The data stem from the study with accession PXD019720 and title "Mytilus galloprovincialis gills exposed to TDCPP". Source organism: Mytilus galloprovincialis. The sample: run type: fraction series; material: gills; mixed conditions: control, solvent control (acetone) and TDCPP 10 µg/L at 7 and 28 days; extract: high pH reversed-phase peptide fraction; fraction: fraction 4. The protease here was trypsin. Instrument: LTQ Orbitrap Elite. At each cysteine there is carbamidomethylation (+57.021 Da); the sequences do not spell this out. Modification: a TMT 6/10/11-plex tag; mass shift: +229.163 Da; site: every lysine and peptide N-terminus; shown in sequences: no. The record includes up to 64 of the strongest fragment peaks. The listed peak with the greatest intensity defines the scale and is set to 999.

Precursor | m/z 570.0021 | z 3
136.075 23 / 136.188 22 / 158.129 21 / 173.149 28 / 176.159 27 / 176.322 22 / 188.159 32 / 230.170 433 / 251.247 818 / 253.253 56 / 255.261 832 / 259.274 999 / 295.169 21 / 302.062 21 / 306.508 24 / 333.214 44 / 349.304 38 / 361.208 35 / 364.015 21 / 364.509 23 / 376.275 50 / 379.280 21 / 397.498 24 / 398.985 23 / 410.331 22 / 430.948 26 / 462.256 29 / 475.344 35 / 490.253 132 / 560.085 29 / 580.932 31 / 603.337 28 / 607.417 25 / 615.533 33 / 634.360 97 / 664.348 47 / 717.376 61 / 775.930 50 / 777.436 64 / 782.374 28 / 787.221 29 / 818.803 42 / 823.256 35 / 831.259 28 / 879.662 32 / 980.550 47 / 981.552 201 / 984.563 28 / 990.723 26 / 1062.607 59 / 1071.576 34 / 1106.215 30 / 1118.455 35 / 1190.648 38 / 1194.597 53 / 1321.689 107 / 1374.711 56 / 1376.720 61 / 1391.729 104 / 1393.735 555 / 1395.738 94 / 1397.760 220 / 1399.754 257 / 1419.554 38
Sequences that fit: {"MEINKEEK": "90%"}
PTMs: only the fixed ones
Chemical formula: C66[13C]12H133N14[15N]3O22S
Precursor error: -0.0 ppm
Share of listed intensity explained: 14%
Residues the ladder does not order: none
Assigned peaks:
230.17,whole tag
333.21,a1
361.21,b1
376.28,y1
462.26,a2
490.25,b2
603.34,b3
634.36,y3
717.38,b4